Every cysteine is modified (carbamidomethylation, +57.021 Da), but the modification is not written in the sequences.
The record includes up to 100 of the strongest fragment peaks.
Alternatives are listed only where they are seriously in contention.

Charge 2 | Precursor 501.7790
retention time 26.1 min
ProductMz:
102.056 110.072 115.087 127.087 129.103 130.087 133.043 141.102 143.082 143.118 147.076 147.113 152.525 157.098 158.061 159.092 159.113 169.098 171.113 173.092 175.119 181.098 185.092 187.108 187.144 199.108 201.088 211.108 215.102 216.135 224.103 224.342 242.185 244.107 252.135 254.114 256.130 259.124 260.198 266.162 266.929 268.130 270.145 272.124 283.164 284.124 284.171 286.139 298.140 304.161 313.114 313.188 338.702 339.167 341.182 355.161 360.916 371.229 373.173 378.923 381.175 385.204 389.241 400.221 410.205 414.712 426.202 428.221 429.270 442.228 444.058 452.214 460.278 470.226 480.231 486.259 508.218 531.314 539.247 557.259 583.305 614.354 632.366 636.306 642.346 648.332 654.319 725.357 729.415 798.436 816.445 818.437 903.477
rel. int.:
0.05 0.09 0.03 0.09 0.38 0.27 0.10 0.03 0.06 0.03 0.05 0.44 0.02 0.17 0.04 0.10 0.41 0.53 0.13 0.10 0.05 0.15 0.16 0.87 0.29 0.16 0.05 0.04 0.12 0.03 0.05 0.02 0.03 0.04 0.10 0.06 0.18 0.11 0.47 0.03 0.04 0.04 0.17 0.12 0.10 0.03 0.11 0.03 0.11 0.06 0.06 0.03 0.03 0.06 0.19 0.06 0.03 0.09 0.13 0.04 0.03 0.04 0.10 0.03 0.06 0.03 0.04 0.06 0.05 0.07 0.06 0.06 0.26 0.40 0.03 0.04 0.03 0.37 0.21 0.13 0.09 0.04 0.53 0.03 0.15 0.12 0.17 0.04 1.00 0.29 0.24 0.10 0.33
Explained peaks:
y1	147.113
y2	260.198
y3	389.241
y4	460.278
y5	531.314
y5++	266.162
y6	632.366
y7	729.415
y8	816.445
y9	903.477
b2	187.108
y1-H2O	129.103
y1-NH3	130.087
y2-H2O	242.185
y3-H2O	371.229
y6-H2O	614.354
y8-H2O	798.436
b2-H2O	169.098
b3-H2O	256.130
b8-H2O	725.357
a2	159.113
int. AA-CO	115.087
int. AA	143.082
int. SP-CO	157.098
int. PT-CO	171.113
int. TA	173.092
int. PT-H2O	181.098
int. SP	185.092
int. PT	199.108
int. AE	201.088
int. PTA-H2O	252.135
int. SSP-H2O	254.114
int. SPT-H2O	268.130
int. PTA	270.145
int. SSP	272.124
int. SPT	286.139
int. PTAA	341.182
int. SSPT	373.173
int. PTAAE	470.226
int. PTAAEI	583.305
imm(E)	102.056
Call: VSSPTAAEIK (very high)
Chemical formula: C43H75N11O16
Explained intensity: 72%
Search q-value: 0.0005
Protein: Lipoprotein (HMPREF9195_00857, A0AA87NMN1)
Location: 130-139
Neutral mass: 1001.543 Da

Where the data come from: Sample details: material: cell pellet. Digestion was done with trypsin. Acquisition was done on Q Exactive.